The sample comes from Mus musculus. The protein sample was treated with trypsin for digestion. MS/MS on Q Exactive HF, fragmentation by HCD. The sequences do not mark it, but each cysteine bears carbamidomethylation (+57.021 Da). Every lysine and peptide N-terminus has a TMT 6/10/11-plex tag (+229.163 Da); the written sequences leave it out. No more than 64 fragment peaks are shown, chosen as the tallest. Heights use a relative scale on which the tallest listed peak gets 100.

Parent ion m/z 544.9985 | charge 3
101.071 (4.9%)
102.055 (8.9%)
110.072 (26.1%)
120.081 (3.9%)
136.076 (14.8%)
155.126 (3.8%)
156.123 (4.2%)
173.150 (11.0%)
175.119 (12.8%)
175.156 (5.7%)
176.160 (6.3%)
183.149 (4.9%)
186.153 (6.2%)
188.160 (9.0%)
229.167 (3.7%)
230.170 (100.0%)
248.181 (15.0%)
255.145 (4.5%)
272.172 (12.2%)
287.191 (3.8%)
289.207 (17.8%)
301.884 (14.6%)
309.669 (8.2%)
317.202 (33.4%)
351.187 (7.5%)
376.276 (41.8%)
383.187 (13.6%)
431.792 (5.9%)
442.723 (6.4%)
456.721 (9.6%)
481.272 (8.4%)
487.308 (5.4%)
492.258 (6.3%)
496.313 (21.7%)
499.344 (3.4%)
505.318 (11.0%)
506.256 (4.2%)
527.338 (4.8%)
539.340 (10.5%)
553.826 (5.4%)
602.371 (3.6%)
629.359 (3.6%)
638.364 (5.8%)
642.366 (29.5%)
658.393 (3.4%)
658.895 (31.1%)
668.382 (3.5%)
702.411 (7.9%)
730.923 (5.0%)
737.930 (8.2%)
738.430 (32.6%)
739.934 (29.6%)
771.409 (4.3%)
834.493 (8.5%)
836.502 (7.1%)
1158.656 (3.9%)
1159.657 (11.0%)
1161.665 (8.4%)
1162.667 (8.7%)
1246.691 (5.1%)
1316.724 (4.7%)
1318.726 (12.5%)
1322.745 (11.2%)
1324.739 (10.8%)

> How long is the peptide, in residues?
A total of 8 residues.

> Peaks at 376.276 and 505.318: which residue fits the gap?
Measured gap 129.042 versus residue mass 129.043: a match to glutamate (E).

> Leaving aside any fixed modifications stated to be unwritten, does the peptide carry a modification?
No modification to report.

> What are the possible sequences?
SPLDEKEK (confidence 0.99)

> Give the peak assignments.
* 230.170 = intact tag
* 376.276 = y1
* 317.202 = b1
* 658.895 = y7(2+)
* 642.366 = b4
* 496.313 = y4(2+)
* 289.207 = a1
* 505.318 = y2
* 102.055 = Imm-E
* 431.792 = y3(2+)
* 553.826 = y5(2+)
* 487.308 = y2-H2O
* 527.338 = b3
* 771.409 = b5
* 629.359 = b7(2+)
* 499.344 = a3

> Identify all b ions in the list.
b1, b3, b4, b5 and b7.

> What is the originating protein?
Podocalyxin (Podxl, Q9R0M4), residues 313 to 320.

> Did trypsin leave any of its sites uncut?
Yes, 1: after K6.

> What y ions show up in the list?
y1, y2, y3, y4, y5 and y7.